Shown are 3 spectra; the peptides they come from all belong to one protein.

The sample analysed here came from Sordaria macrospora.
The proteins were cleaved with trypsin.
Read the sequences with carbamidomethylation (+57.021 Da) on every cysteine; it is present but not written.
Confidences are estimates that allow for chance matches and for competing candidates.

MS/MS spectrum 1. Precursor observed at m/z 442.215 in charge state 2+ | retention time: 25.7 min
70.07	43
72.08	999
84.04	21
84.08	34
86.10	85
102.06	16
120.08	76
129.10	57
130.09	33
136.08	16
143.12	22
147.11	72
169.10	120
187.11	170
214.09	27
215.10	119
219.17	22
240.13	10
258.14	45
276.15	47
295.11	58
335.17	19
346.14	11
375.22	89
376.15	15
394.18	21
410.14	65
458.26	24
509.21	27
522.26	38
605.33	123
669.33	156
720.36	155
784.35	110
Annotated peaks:
147.11 y1+ +K
276.15 y2+ +E
375.22 y3+ +V
522.26 y4+ +M(+15.99)
669.33 y5+ +F
335.17 y5++
784.35 y6+ +D
215.10 b2+ +VD
509.21 b4+ +FM(+15.99)
129.10 y1-H2O+
130.09 y1-NH3+
258.14 y2-H2O+
458.26 y4-CH4SO+
605.33 y5-CH4SO+
720.36 y6-CH4SO+
187.11 a2+
295.11 internal FM(+15.99)
376.15 internal M(+15.99)VE
394.18 internal FM(+15.99)V
410.14 internal DFM(+15.99)
72.08 Imm-V
84.04 Imm-E-H2O
84.08 Imm-K-NH3
102.06 Imm-E
120.08 Imm-F
Plausible peptides:
* VDFM(+15.99)VEK (prob. 99%)

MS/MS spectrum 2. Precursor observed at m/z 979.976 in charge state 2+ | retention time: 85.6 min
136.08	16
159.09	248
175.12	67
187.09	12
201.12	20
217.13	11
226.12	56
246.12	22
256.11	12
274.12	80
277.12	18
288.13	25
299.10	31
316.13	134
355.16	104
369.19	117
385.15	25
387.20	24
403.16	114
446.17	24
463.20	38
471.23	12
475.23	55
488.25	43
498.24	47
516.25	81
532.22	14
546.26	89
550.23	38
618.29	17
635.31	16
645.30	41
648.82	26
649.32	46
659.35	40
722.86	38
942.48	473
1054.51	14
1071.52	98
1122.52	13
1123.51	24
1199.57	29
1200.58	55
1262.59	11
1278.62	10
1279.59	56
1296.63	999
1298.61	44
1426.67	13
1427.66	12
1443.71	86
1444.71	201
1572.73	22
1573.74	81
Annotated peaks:
175.12 y1+ +R
475.23 y4+ +NAD
546.26 y5+ +A
659.35 y6+ +L
942.48 y8+ +PW
1071.52 y9+ +E
1199.57 y10+ +Q
1296.63 y11+ +P
648.82 y11++
1443.71 y12+ +F
1572.73 y13+ +E
201.12 b2+ +LS
387.20 b3+ +W
516.25 b4+ +E
1054.51 y9-NH3+
1278.62 y11-H2O+
1426.67 y12-NH3+
369.19 b3-H2O+
498.24 b4-H2O+
645.30 b5-H2O+
488.25 a4+
226.12 internal PQ
246.12 internal SW-CO
256.11 internal SW-H2O
274.12 internal SW
277.12 internal EF
288.13 internal WE-CO
316.13 internal WE
355.16 internal PQE
385.15 internal SWE-H2O
403.16 internal SWE
463.20 internal WEF
550.23 internal SWEF
159.09 Imm-W
Plausible peptides:
* LSWEFPQEPWLANADR (prob. 99%)

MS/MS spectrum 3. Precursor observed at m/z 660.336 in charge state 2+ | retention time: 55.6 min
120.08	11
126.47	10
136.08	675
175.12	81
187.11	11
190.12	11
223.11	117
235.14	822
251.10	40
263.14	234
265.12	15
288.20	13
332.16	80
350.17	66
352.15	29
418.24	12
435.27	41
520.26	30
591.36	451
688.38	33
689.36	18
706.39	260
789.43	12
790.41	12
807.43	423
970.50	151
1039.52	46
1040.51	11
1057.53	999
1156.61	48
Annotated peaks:
175.12 y1+ +R
288.20 y2+ +L
435.27 y3+ +F
591.36 y5+ +GV
706.39 y6+ +N(+0.98)
807.43 y7+ +T
970.50 y8+ +Y
1057.53 y9+ +S
1156.61 y10+ +V
263.14 b2+ +YV
350.17 b3+ +S
418.24 y3-NH3+
689.36 y6-NH3+
790.41 y7-NH3+
1039.52 y9-H2O+
1040.51 y9-NH3+
520.26 y9-H2O++
332.16 b3-H2O+
235.14 a2+
187.11 internal VS
223.11 internal SY-CO
251.10 internal SY
265.12 internal YT
352.15 internal SYT
120.08 Imm-F
136.08 Imm-Y
Plausible peptides:
* YVSYTN(+0.98)GVFLR (prob. 99%)

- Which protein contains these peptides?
  alpha-glucosidase (SMACR_05780, A0A8S8ZEP9).

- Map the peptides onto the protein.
  YVSYTNGVFLR (471-481), LSWEFPQEPWLANADR (975-990), VDFMVEK (1112-1118).

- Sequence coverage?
  34 of its 1234 residues (3%).